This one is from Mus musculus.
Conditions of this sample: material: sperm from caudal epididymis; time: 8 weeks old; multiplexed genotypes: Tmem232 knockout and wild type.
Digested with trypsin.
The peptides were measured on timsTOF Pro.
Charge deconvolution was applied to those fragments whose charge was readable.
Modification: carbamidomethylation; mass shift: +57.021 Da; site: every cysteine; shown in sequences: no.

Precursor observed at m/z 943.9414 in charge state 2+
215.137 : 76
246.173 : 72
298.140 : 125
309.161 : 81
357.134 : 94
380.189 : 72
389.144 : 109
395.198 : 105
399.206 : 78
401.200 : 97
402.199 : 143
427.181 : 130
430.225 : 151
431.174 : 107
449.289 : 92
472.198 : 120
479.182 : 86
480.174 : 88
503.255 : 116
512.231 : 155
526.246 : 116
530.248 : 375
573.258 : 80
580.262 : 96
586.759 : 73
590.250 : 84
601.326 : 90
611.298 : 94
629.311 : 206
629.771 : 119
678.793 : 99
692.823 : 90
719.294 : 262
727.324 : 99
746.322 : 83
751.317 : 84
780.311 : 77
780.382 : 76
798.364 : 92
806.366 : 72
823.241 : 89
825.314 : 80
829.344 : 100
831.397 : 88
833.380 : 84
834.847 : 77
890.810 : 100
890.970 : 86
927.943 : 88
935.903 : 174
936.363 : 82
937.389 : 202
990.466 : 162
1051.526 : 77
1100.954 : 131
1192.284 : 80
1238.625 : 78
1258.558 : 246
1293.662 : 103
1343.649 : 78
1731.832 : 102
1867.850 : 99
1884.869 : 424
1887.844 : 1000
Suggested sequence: SVDVEVPDVDLECPDAK
Confidence: probable
Mods: only the fixed ones
Molecular formula: C79H127N19O32S
Monoisotopic mass: 1885.8615 Da
Share of listed intensity explained: 23%
Cleavages seen: 6 of 16
From protein: AHNAK nucleoprotein (Ahnak, E9Q616)
Taxon: Mus musculus
Termini: one end was not made by the enzyme
Stretches of unproven order: S1-V4, P7-L11, P14-K17
Identified fragments: 401.20 b4, 427.18 internal-PDVD, 430.23 y4, 512.23 b5-H2O, 530.25 b5, 590.25 y5, 611.30 b6-H2O, 629.31 b6, 629.77 y11^2, 719.29 y6, 1258.56 y11